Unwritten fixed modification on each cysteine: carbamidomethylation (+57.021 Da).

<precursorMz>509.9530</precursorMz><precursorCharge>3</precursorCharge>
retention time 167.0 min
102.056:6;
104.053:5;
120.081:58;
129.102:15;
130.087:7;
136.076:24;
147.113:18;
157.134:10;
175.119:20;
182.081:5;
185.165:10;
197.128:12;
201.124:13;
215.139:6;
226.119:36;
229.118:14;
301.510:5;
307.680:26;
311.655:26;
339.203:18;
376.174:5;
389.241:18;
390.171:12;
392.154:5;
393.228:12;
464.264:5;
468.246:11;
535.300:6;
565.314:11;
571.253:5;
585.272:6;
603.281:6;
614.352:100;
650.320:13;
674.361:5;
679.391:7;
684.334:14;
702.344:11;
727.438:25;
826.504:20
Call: LDLCTVVLPQIEK (confident, 99%)
Mods: only the fixed ones | Calculated monoisotopic mass: 1526.8378 Da | Precursor error: -0.4 ppm | Share of listed intensity explained: 58% | Cleavages seen: 7 of 12 | Protein: Katanin p80 WD40 repeat-containing subunit B1 (KATNB1, Q5ZIU8)
Marked peaks:
102.056:6 "immonium E";
104.053:5 "none";
120.081:58 "none";
129.102:15 "y1-H2O";
130.087:7 "y1-NH3";
136.076:24 "none";
147.113:18 "y1";
157.134:10 "none";
175.119:20 "none";
182.081:5 "none";
185.165:10 "none";
197.128:12 "none";
201.124:13 "a2";
215.139:6 "none";
226.119:36 "int PQ";
229.118:14 "b2";
301.510:5 "none";
307.680:26 "y5++";
311.655:26 "none";
339.203:18 "int LPQ";
376.174:5 "none";
389.241:18 "y3";
390.171:12 "none";
392.154:5 "none";
393.228:12 "none";
464.264:5 "none";
468.246:11 "int PQIE";
535.300:6 "none";
565.314:11 "none";
571.253:5 "none";
585.272:6 "b5-H2O";
603.281:6 "b5";
614.352:100 "y5";
650.320:13 "none";
674.361:5 "none";
679.391:7 "none";
684.334:14 "b6-H2O";
702.344:11 "b6";
727.438:25 "y6";
826.504:20 "y7"

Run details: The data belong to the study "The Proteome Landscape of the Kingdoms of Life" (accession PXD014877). Recorded for this sample: organism: Gallus gallus; fraction: high-pH fraction 7. Digest: trypsin. Which instrument and fragmentation? Q Exactive and HCD.